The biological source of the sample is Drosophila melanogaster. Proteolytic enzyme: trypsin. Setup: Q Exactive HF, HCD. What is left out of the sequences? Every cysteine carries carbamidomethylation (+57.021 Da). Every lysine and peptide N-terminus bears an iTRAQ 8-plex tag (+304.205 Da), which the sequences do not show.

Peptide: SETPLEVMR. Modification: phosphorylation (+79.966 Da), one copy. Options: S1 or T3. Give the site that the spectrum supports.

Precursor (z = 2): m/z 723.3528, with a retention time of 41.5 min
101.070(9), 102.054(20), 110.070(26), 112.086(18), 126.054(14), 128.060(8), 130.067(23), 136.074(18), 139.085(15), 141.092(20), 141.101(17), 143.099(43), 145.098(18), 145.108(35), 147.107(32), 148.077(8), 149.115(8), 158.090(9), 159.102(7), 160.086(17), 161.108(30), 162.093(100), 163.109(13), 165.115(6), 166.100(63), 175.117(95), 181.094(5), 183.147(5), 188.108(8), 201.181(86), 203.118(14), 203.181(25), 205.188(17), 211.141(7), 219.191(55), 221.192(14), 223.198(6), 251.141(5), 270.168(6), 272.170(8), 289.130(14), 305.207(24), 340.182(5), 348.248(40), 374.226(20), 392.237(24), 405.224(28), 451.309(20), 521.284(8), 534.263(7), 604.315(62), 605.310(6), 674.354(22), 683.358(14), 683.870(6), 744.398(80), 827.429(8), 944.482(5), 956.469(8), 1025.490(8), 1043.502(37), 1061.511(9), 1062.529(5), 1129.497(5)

b(1) at 392.237 and b(2) at 521.284 can be matched with the modification on T3, but not with it on S1. T3 is the modified position, so the peptide reads SET(ph)PLEVMR.

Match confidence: almost certain, 99%
Marked peaks:
| m/z | ion |
|---|---|
| 175.117 | y(1) |
| 744.398 | y(6) |
| 604.315 | b(3)-H3PO4 |
| 405.224 | y(3) |
| 305.207 | tag ion |
| 392.237 | b(1) |
| 674.354 | parent-H3PO4 2+ |
| 102.054 | imm E |
| 112.086 | imm R-NH3 |
| 289.130 | y(2)-NH3 |
| 158.090 | y(1)-NH3 |
| 521.284 | b(2) |
| 827.429 | y(7)-H3PO4 |
| 956.469 | y(8)-H3PO4 |
| 534.263 | y(4) |
| 340.182 | int PLE |